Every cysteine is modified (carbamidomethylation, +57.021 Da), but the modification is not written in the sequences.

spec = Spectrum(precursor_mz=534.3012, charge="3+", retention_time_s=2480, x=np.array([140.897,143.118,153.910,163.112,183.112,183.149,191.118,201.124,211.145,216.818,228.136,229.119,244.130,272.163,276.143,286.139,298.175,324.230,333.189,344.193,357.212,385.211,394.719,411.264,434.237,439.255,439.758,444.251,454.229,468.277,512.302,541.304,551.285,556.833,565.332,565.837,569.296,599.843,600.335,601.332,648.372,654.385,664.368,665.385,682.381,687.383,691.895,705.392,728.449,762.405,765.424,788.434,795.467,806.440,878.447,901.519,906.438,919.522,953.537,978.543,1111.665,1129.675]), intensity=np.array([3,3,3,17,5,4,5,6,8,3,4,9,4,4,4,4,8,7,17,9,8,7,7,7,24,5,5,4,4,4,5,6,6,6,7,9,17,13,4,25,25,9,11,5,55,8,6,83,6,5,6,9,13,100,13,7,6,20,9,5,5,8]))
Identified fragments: y3 +GTR 333.189, y4 +T 434.237, y6 +LT 648.372, y7 +G 705.392, y8 +T 806.440, y9 +I 919.522, y11 +PL 1129.675, y11++ 565.332, b2 +ID 229.119, b3 +G 286.139, b4 +V 385.211, b6 +SP 569.296, b7 +L 682.381, b8 +I 795.467, b10 +TG 953.537, y7-H2O 687.383, y7-H2O++ 344.193, y8-H2O 788.434, y8-H2O++ 394.719, y9-H2O 901.519, y11-H2O 1111.665, y12-H2O++ 599.843, y12-NH3++ 600.335, b5-H2O 454.229, b6-H2O 551.285, b7-H2O 664.368, a2 201.124, a4 357.212, a6 541.304, a7 654.385, PL-CO internal 183.149, PL internal 211.145, GVS internal 244.130, ITG internal 272.163, SPL internal 298.175, PLI internal 324.230, SPLI internal 411.264, y11++ iso1 565.837
Putative IDs:
1. IDGVSPLITGLTTGTR (0.99)
Formula: C69H121N19O24
Mass error: -0.9 ppm
Backbone bonds with an ion: 11 of 15
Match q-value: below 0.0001
Protein match: aminomethyltransferase (gcvT, A0A0D8FXL8)
Residues: 264-279
Measured neutral mass: 1599.882 Da

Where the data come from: Species of origin: Ferrimicrobium acidiphilum DSM 19497. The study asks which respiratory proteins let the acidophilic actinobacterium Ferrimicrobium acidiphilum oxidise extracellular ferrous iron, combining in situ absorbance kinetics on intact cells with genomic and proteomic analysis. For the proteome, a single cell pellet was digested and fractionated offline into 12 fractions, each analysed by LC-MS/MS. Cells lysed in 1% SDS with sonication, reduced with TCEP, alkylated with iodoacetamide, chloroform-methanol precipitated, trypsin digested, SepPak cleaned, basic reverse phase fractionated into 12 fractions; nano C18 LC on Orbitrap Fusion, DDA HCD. The sample: strain: DSM 19497; material: cells. The digest was prepared with trypsin. MS/MS on Orbitrap Fusion, fragmentation by HCD.